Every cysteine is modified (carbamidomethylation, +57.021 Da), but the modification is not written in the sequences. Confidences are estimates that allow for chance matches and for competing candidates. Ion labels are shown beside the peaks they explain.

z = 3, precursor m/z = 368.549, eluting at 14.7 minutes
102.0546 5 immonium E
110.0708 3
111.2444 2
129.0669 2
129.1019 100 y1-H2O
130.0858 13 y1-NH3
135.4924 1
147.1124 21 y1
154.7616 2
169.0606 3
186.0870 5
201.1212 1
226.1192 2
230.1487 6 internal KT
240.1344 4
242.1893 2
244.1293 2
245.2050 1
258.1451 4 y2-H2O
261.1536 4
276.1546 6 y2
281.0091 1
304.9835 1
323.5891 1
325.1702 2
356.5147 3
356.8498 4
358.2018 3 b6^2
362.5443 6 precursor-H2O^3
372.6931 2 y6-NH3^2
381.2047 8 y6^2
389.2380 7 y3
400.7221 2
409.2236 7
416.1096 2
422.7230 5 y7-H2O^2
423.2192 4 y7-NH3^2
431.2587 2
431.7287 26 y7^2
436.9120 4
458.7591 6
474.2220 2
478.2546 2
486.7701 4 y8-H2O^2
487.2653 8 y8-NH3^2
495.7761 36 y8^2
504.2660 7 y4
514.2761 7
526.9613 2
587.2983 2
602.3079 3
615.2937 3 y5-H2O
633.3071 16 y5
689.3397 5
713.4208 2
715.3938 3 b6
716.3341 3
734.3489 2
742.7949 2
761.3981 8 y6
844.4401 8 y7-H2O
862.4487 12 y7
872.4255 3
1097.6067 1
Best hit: LKTKEN[+0.9840]LEK
Estimated probability: 99%
Monoisotopic mass: 1102.6234 Da
Share of listed intensity explained: 75%
Bonds covered: 8 of 8
Protein: Caveolae-associated protein 1 (CAVIN1, Q6NZI2)
Protein positions: 257-265
Observed mass: 1102.625 Da
Order not shown by the fragments: none

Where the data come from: Biological source: Homo sapiens. Peptides were generated by digestion with trypsin. Fragmentation = HCD.